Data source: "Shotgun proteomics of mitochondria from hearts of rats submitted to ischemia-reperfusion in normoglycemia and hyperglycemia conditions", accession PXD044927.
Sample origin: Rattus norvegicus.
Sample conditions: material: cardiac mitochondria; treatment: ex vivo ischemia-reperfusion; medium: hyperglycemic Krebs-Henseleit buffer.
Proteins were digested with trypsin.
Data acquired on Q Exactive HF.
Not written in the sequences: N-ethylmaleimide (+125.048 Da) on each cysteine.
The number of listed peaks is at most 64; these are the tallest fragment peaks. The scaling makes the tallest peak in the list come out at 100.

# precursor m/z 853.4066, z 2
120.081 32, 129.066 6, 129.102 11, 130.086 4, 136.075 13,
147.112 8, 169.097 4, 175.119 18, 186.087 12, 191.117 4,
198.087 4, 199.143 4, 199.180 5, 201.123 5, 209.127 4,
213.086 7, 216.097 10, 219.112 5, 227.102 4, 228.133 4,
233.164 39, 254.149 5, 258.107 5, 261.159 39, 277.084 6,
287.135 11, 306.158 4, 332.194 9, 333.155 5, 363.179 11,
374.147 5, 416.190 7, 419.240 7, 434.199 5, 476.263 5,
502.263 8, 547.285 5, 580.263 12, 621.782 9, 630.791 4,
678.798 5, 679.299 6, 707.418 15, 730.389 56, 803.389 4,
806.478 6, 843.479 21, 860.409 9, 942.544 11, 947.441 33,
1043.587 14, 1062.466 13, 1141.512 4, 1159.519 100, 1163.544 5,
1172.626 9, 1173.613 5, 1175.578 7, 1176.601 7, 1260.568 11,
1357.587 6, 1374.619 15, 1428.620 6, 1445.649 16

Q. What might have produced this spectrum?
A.
1) IFANTPDSGCVLGMR, 99%

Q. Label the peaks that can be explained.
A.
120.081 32 Imm-F, 129.066 6 ?, 129.102 11 ?, 130.086 4 ?, 136.075 13 ?,
147.112 8 ?, 169.097 4 ?, 175.119 18 y1+, 186.087 12 internal AN, 191.117 4 internal FA-CO,
198.087 4 internal NT-H2O, 199.143 4 ?, 199.180 5 ?, 201.123 5 ?, 209.127 4 ?,
213.086 7 internal PD, 216.097 10 internal NT, 219.112 5 internal FA, 227.102 4 ?, 228.133 4 ?,
233.164 39 a2+, 254.149 5 ?, 258.107 5 ?, 261.159 39 b2+, 277.084 6 ?,
287.135 11 internal ANT, 306.158 4 y2+, 332.194 9 b3+, 333.155 5 internal FAN, 363.179 11 y3+,
374.147 5 ?, 416.190 7 ?, 419.240 7 ?, 434.199 5 internal FANT, 476.263 5 y4+,
502.263 8 ?, 547.285 5 b5+, 580.263 12 y10++, 621.782 9 y11-H2O++, 630.791 4 y11++,
678.798 5 y12-H2O++, 679.299 6 y12-NH3++, 707.418 15 ?, 730.389 56 ?, 803.389 4 y6+,
806.478 6 ?, 843.479 21 ?, 860.409 9 y7+, 942.544 11 ?, 947.441 33 y8+,
1043.587 14 ?, 1062.466 13 y9+, 1141.512 4 y10-H2O+, 1159.519 100 y10+, 1163.544 5 ?,
1172.626 9 ?, 1173.613 5 ?, 1175.578 7 ?, 1176.601 7 ?, 1260.568 11 y11+,
1357.587 6 y12-NH3+, 1374.619 15 y12+, 1428.620 6 y13-NH3+, 1445.649 16 y13+

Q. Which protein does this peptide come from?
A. ATP-dependent 6-phosphofructokinase, muscle type (Pfkm, P47858), residues 700 to 714.

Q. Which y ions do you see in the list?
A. y1, y2, y3, y4, y6, y7, y8, y9, y10, y11, y12 and y13.

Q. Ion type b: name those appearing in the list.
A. b2, b3 and b5.